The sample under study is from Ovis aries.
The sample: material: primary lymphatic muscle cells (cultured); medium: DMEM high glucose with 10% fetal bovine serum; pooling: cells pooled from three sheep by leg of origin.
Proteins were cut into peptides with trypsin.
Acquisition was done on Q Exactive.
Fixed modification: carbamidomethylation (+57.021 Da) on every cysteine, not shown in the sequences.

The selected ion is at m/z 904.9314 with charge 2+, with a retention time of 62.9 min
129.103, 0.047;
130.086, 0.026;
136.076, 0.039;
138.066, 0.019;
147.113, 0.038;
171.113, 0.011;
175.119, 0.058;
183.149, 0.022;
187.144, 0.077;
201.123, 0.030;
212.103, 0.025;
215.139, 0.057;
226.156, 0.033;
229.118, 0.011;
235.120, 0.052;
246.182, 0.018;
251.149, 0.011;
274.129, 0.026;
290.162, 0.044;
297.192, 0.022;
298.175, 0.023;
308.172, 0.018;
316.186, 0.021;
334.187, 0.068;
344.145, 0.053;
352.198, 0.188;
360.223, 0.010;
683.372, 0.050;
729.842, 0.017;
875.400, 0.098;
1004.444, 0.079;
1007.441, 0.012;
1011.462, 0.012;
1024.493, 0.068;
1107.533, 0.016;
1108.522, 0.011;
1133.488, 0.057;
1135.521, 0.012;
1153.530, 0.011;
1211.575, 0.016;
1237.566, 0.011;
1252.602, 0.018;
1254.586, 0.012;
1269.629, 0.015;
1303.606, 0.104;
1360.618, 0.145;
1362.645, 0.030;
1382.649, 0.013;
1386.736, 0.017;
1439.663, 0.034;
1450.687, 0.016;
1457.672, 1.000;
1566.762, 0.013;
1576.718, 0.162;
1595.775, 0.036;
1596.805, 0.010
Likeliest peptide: TLHPGGLEEGGYFFER
Match confidence: 99%
Chemical formula: C83H117N21O25 | Monoisotopic mass: 1807.8529 Da | Error: -2.6 ppm | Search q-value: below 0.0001 | Precursor neutral mass: 1807.848 Da | Residues whose order the peaks leave open: T1-L2, G6-L7, G10-Y12, F13-E15
Peak annotations: y13 = 1457.672 | b3 = 352.198 | y14-H2O = 1576.718 | y12 = 1360.618 | y11 = 1303.606 | y7 = 875.400 | y8 = 1004.444 | a2 = 187.144 | b3-H2O = 334.187 | y1 = 175.119 | b2 = 215.139 | y9 = 1133.488 | int(HP) = 235.120 | imm. Y = 136.076 | y13-H2O = 1439.663 | int(PGG) = 212.103 | b12 = 1211.575 | int(GL) = 171.113 | int(LH) = 251.149